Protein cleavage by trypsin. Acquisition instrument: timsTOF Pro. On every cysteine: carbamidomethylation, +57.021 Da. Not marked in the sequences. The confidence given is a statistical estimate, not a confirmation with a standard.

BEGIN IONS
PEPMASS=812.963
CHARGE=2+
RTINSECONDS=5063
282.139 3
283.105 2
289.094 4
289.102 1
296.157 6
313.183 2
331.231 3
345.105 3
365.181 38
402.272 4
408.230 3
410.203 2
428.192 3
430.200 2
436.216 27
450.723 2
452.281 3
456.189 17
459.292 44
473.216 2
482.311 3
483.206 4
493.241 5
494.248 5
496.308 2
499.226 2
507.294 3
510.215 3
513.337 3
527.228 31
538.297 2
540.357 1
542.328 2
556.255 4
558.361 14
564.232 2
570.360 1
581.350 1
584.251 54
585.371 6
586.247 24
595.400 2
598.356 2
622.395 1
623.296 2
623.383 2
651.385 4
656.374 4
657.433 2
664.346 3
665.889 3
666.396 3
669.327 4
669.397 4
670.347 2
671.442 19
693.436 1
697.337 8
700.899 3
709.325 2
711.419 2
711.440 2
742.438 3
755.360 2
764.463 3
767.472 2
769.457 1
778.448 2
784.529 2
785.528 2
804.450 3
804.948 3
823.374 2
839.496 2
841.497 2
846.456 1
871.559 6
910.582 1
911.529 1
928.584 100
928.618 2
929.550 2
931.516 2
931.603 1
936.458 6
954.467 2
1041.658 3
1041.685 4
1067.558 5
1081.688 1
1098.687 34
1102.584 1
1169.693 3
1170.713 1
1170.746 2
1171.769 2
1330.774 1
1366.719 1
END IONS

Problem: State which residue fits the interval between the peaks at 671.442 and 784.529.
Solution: A gap of 113.087 fits leucine or isoleucine (L/I), residue mass 113.084.

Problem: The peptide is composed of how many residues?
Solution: 17 residues.

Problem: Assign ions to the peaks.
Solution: internal-CAG (289.094), b3 (296.157), y3 (331.231), y4 (402.272), a4 (428.192), b4 (456.189), y5 (459.292), b5 (527.228), a6 (556.255), y6 (558.361), b6 (584.251), y13^2+ (585.371), y14-H2O^2+ (656.374), y7 (671.442), b7 (697.337), y15^2+ (700.899), y8 (784.529), parent-NH3^2+ (804.450), parent-NH3^2+ M+1 (804.948), b9-H2O (823.374), y9 (871.559), y10-H2O (910.582), y10 (928.584), b10-H2O (936.458), b10 (954.467), y11 (1041.658), b11 (1067.558), y12 (1098.687)

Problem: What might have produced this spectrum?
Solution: [Gln->pyro-Glu]-QLACAGIGSLLVGAALK
Reliability: 99%

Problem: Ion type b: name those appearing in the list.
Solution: b3, b4, b5, b6, b7, b10 and b11.

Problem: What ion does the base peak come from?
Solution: The peak at m/z 928.584 comes from y10, that is, the last 10 residues (GSLLVGAALK), charge 1+.

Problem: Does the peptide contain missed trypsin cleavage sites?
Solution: No, none.